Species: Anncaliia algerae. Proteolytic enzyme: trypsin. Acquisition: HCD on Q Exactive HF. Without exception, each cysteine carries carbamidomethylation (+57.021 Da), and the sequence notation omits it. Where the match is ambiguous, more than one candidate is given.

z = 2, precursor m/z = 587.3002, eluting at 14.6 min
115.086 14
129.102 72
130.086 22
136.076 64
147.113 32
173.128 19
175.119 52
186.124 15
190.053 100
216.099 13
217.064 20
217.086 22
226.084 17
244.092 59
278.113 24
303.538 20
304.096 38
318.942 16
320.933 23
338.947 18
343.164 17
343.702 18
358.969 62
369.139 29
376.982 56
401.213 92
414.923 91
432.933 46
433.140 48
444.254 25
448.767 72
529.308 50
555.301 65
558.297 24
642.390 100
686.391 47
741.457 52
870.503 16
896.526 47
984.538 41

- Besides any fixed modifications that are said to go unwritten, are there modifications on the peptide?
  Yes - acetylation on the N-terminus and oxidation on M1.

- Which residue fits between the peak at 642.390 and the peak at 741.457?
  Taking the difference yields 99.067, in agreement with valine (V), residue mass 99.068.

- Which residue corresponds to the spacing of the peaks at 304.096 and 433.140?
  The spacing of 129.044 matches glutamate (E), whose residue mass is 129.043.

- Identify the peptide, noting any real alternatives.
  (ac)-M(ox)NEVLKPER - 99%

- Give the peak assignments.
  175.119  y1
401.213  y3
529.308  y4
642.390  y5
741.457  y6
870.503  y7
984.538  y8
190.053  b1
304.096  b2
433.140  b3
369.139  b3-CH4SO
555.301  precursor-CH4SO^2+

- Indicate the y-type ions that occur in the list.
  y1, y3, y4, y5, y6, y7 and y8.

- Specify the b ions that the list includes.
  b1, b2 and b3.

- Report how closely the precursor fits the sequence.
  m/z (calc) = 587.3003; error = -0.1 ppm.